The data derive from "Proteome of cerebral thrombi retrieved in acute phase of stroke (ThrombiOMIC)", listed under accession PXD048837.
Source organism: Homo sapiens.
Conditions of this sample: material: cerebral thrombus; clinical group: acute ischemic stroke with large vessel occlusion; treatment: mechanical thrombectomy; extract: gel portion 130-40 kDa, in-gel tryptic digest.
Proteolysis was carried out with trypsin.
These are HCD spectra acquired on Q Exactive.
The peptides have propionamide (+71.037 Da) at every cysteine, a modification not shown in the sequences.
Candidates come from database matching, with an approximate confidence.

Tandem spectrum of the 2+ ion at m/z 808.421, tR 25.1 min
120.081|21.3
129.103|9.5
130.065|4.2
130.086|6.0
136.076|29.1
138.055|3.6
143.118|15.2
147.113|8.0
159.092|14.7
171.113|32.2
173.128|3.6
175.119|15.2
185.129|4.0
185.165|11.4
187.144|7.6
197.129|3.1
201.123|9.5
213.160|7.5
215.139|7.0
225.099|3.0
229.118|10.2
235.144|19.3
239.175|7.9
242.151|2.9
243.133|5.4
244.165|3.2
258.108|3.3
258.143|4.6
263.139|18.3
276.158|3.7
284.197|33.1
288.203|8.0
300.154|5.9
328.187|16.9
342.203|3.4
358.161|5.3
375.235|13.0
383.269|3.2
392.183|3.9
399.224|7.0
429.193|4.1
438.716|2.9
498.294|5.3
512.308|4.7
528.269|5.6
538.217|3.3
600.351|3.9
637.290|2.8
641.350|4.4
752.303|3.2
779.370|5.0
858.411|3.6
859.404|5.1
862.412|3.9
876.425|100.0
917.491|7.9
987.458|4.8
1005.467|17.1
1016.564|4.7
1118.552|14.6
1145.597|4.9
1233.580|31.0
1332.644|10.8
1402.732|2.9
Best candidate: AVLVDLEPGTMDSIR
Assignment confidence: secure
Alternatives: none
Mods: none
Elemental formula: C69H118N18O24S
Theoretical neutral mass: 1614.8287 Da
Explained intensity: 60%
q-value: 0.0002
Protein's organism: Homo sapiens
Precursor neutral mass: 1614.827 Da
Stretches of unproven order: A1-V2, G9-D12
Peak annotations:
143.118,a2
171.113,b2
173.128,int. SI-CO
175.119,y1
185.165,int. VL-CO
201.123,int. SI
213.160,int. VL
229.118,int. DL
243.133,int. LE
284.197,b3
288.203,y2
328.187,int. LVD
358.161,int. DLE
375.235,y3
383.269,b4
438.716,y8++
498.294,b5
779.370,y7
858.411,y8-H2O
859.404,y8-NH3
876.425,y8
987.458,y9-H2O
1005.467,y9
1118.552,y10
1233.580,y11
1332.644,y12
Another precursor seems to contribute: TLSGLEVSMVTAVPGR (2+), giving b2 215.139, y6 600.351, y9 917.491, y11 1145.597, y14 1402.732